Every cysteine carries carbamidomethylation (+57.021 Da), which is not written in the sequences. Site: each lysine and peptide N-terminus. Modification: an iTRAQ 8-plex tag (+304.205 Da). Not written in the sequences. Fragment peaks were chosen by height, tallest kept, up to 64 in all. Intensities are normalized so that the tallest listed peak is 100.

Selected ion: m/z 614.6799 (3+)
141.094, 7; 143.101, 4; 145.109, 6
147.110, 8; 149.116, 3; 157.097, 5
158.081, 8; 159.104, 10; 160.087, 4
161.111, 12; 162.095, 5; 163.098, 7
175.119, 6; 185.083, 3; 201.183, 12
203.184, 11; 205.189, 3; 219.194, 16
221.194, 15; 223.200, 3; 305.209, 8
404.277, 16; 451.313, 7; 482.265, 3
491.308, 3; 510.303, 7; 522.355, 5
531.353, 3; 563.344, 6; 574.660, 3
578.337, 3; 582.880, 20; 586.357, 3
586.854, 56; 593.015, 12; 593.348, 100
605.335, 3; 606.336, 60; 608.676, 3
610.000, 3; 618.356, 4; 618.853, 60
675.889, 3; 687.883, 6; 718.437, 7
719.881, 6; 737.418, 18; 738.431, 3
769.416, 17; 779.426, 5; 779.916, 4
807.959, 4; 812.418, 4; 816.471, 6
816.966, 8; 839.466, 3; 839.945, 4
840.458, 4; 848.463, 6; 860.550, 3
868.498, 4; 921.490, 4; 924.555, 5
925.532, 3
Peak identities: 175.119 y1; 305.209 cleaved tag; 404.277 b1; 491.308 b2; 578.337 a3; 586.854 y8-CH4SO²⁺; 593.348 p-CH4SO³⁺; 606.336 b3; 608.676 p-H2O³⁺; 618.853 y8²⁺; 675.889 b7²⁺; 687.883 y10-CH4SO²⁺; 719.881 y10²⁺; 924.555 y5
ID: VSDPTNKIM(ox)GR
Conf.: 95%
Not ruled out: -
Modified residues: oxidation on M9 | Molecular formula: C64[13C]14H136N22[15N]2O24S | Precursor mass error: -6.1 ppm | Order taken from the database: P4-N6, I8-G10

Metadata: This one is from Phaeodactylum tricornutum. Conditions of this sample: material: cells. Proteolysis was carried out with trypsin. The spectra were recorded on LTQ Orbitrap Velos.